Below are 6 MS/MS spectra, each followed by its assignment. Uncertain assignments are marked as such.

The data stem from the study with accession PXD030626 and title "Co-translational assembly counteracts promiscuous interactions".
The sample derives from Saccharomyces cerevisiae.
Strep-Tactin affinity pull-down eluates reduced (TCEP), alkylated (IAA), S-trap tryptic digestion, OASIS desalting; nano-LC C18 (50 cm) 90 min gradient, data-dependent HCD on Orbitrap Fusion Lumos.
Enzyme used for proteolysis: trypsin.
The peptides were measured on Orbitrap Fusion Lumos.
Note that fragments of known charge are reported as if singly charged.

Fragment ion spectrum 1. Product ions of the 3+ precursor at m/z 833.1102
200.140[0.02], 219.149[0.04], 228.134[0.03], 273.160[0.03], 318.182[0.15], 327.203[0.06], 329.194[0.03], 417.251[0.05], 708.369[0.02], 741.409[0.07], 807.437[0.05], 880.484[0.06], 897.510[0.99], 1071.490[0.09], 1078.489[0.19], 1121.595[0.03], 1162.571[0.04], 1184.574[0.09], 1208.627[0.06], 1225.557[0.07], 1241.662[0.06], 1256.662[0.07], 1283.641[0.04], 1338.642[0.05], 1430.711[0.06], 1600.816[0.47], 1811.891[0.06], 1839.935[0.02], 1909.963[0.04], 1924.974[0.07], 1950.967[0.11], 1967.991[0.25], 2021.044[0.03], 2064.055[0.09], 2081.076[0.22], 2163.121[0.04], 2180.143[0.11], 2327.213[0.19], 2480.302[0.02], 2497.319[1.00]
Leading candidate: GIFVIGATNRPDMIDPAMLRPGR - highly likely, 90%
Bonds covered: 8 of 22
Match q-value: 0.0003
Protein match: Ribosome biogenesis ATPase RIX7 (RIX7, Q07844)
Order not shown by the fragments: G1-I2, G6-A7, T8-D12, M13-D15, P16-R20, P21-R23
Marked peaks: 329.194 y3; 897.510 y8; 1256.662 y11; 1839.935 y16; 1967.991 y18; 2081.076 y19; 2180.143 y20; 2327.213 y21; 318.182 b3; 417.251 b4; 1241.662 b12; 1600.816 b15; 880.484 y8-NH3; 1950.967 y18-NH3; 2064.055 y19-NH3; 2163.121 y20-NH3; 2497.319 precursor

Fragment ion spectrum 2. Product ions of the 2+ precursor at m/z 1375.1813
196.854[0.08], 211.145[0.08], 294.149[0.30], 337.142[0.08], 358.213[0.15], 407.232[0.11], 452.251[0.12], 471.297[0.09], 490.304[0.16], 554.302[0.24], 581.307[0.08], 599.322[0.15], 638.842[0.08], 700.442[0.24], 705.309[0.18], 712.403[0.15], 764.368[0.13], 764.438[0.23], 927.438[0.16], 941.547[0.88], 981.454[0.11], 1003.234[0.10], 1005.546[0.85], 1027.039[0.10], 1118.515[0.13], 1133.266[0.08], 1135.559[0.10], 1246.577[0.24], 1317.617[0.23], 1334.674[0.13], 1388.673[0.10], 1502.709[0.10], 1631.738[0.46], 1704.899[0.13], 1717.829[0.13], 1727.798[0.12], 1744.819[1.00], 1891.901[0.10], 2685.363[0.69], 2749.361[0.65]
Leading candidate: EEDFIALYHQAANEIPGSPIFIM[+15.9949]K - almost certain, 99%
Bonds covered: 11 of 23
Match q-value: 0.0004
Protein match: Acetyl-CoA carboxylase (ACC1, Q00955)
Order not shown by the fragments: E1-A6, L7-Y8, A12-E14, P16-S18, P19-I20, M23-K24
Marked peaks: 294.149 y2; 407.232 y3; 554.302 y4; 764.438 y6; 1005.546 y9; 705.309 b6; 981.454 b8; 1118.515 b9; 1246.577 b10; 1317.617 b11; 1631.738 b14; 1744.819 b15; 490.304 y4-CH4SO; 700.442 y6-CH4SO; 941.547 y9-CH4SO; 1704.899 y16-CH4SO; 1727.798 b15-NH3; 2749.361 precursor; 211.145 internal IP; 358.213 internal PIF; 452.251 internal PGSPI; 471.297 internal PIFI; 599.322 internal PGSPIF

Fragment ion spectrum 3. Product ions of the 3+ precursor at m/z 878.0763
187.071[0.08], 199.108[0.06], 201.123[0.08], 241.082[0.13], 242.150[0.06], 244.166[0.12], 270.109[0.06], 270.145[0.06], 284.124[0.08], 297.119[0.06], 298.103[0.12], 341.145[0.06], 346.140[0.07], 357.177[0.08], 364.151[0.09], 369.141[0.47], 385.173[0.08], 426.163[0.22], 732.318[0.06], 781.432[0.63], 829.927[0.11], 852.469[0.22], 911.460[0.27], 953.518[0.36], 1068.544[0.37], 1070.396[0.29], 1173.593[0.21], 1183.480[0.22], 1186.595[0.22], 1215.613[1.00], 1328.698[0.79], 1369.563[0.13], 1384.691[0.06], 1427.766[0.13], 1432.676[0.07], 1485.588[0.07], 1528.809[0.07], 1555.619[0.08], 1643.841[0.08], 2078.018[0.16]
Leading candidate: [-17.0265]-QEQGEGETFDTVIFDTAPTGHTLR - almost certain, 99%
Bonds covered: 13 of 23
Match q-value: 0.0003
Protein match: ATPase GET3 (GET3, Q12154)
Order not shown by the fragments: Q1-E2, G6-F9, P18-R24
Marked peaks: 781.432 y7; 852.469 y8; 953.518 y9; 1068.544 y10; 1215.613 y11; 1328.698 y12; 1427.766 y13; 1528.809 y14; 1643.841 y15; 2078.018 y19; 241.082 b2; 369.141 b3; 426.163 b4; 341.145 a3; 187.071 internal GE; 199.108 internal PT; 201.123 internal TV; 270.145 internal TAP; 346.140 internal TFD-H2O; 364.151 internal TFD; 385.173 internal DTAP

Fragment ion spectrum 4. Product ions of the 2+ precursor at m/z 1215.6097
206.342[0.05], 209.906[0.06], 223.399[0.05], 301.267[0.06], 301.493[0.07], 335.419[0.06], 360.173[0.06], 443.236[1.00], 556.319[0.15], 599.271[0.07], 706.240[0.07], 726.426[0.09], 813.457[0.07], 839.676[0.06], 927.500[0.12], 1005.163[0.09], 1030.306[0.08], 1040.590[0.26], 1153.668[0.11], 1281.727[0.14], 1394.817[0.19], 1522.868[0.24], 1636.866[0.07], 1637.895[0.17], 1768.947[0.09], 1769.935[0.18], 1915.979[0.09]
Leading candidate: NM[+15.9949]IAQSQSGTGKTAAFSLTMLTR - less likely, 35%; or NMIAQSQSGTGKTAAFSLTM[+15.9949]LTR - less likely, 25%; or something unlisted - about even, 40%
Marked peaks under the best match: 1769.935 y17

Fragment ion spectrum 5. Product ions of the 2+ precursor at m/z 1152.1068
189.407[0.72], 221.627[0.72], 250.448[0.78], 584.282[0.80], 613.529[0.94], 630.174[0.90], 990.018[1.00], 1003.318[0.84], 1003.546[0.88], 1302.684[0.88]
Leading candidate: no peptide assigned

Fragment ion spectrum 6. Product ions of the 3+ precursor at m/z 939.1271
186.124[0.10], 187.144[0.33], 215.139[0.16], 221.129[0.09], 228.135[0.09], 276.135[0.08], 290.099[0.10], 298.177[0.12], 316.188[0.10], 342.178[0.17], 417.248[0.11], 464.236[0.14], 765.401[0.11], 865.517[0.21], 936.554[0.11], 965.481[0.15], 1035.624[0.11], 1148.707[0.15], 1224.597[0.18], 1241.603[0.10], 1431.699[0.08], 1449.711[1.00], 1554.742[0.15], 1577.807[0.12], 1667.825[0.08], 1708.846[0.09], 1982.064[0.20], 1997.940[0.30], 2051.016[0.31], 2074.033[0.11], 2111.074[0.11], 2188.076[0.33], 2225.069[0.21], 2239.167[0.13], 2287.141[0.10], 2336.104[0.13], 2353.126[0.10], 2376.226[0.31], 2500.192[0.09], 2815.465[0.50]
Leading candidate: TLTFQNISSDMKPQSTAAETSISTEK - highly likely, 90%
Bonds covered: 12 of 25
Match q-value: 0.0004
Protein match: Nucleoporin NUP82 (NUP82, P40368)
Order not shown by the fragments: T1-L2, N6-I7, S8-D10, P13-Q14, S15-A17, A18-E19, T20-I22, S23-K26
Marked peaks: 464.236 y4; 765.401 y7; 965.481 y9; 1224.597 y12; 1449.711 y14; 1577.807 y15; 1708.846 y16; 1997.940 y19; 2225.069 y21; 2353.126 y22; 2500.192 y23; 215.139 b2; 316.188 b3; 1431.699 y14-H2O; 2336.104 y22-NH3; 1241.603 y23-H2O²⁺; 298.177 b3-H2O; 187.144 a2; 228.135 internal NI; 276.135 internal FQ; 290.099 internal SSD